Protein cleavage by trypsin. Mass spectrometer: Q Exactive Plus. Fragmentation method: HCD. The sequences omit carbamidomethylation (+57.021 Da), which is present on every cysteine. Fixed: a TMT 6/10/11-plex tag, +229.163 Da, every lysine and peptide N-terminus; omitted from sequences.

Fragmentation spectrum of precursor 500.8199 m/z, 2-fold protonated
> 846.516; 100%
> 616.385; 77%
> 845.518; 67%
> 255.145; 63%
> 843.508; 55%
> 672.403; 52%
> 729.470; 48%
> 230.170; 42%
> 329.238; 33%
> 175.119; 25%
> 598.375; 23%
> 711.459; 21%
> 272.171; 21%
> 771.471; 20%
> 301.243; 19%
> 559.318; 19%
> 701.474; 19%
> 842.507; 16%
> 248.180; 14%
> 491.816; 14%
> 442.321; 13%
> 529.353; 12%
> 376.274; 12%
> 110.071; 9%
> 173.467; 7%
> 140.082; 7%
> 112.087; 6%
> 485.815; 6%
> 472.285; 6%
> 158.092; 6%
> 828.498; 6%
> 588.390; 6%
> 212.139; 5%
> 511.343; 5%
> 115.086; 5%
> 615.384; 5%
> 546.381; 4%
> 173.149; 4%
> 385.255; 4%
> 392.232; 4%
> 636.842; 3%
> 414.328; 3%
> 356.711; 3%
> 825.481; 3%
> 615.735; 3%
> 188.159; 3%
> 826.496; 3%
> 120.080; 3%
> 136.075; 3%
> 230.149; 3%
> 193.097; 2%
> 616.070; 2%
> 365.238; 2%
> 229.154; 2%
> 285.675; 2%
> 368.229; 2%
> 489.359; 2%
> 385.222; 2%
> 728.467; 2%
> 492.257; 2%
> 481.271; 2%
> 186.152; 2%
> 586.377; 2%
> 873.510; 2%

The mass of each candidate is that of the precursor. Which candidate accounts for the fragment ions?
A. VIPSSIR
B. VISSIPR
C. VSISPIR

The answer is VISSIPR, option B. b and y ion matches: 5 for A, 11 for B and 7 for C.

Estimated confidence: 0.99
Peaks accounted for:
y1: 175.119
y2: 272.171
y3: 385.255
y4: 472.285
y5: 559.318
y6: 672.403
b1: 329.238
b2: 442.321
b3: 529.353
b4: 616.385
b5: 729.470
y1-NH3: 158.092
y2-NH3: 255.145
y3-NH3: 368.229
b3-H2O: 511.343
b4-H2O: 598.375
b5-H2O: 711.459
a1: 301.243
a2: 414.328
a4: 588.390
a5: 701.474
precursor-H2O^2+: 491.816
immonium R-NH3: 112.087
cleaved tag: 230.170